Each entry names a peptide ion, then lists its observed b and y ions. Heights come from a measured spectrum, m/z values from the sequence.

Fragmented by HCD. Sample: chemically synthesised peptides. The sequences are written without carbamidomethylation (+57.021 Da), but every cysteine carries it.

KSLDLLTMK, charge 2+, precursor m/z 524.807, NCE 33
147.113=40 [y1] / 216.134=6 [b2] /
278.153=22 [y2] / 329.218=3 [b3] /
379.201=32 [y3] / 386.234=1 [b7++] /
444.245=9 [b4] / 492.285=14 [y4] /
557.329=8 [b5] / 605.369=19 [y5] /
670.413=8 [b6] / 720.396=22 [y6] /
771.461=13 [b7] / 833.480=35 [y7] /
902.502=19 [b8] / 920.512=100 [y8]

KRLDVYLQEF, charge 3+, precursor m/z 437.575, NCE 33
166.086=100 [y1] / 388.227=13 [b6++] /
444.769=11 [b7++] / 508.798=3 [b8++] /
513.314=20 [b4] / 612.383=21 [b5] /
775.446=44 [b6] / 888.530=20 [b7] /
1016.589=4 [b8]

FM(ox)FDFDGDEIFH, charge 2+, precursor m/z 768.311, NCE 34
156.077=100 [y1] / 295.111=70 [b2] /
303.145=79 [y2] / 416.229=14 [y3] /
442.180=6 [b3] / 545.272=10 [y4] /
557.206=8 [b4] / 660.299=4 [y5] /
717.320=24 [y6] / 819.302=1 [b6] /
832.347=18 [y7] / 979.416=19 [y8] /
1094.443=16 [y9] / 1241.511=29 [y10]